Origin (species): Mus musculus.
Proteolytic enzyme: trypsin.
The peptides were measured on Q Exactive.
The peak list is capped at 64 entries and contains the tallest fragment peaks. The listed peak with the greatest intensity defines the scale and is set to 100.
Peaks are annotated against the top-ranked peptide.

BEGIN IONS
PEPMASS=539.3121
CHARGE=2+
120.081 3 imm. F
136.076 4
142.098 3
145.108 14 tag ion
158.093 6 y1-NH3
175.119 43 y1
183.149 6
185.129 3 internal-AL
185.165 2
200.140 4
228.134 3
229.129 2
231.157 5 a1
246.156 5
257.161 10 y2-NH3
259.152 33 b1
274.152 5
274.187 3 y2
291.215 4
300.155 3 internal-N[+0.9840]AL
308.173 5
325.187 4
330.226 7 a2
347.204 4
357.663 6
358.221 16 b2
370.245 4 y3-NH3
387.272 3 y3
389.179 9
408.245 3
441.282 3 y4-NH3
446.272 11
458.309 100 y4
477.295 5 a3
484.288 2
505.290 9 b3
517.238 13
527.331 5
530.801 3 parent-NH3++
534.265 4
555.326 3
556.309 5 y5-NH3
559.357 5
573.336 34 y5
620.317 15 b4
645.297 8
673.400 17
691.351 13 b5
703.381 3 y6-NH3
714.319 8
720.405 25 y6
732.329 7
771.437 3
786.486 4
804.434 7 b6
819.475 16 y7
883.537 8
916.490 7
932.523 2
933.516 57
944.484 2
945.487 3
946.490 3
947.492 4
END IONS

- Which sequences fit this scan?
  - [+144.1021]-NVFN[+0.9840]ALVR	confident, 99%

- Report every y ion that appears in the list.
  y1, y2, y3, y4, y5, y6 and y7.

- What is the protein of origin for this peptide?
  Mitochondrial 2-oxoglutarate/malate carrier protein (Slc25a11, Q9CR62), residues 163 to 170.

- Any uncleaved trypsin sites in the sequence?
  Missed sites: 0.

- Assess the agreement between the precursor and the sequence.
  Since the calculated m/z is 539.3123, the error works out to -0.4 ppm.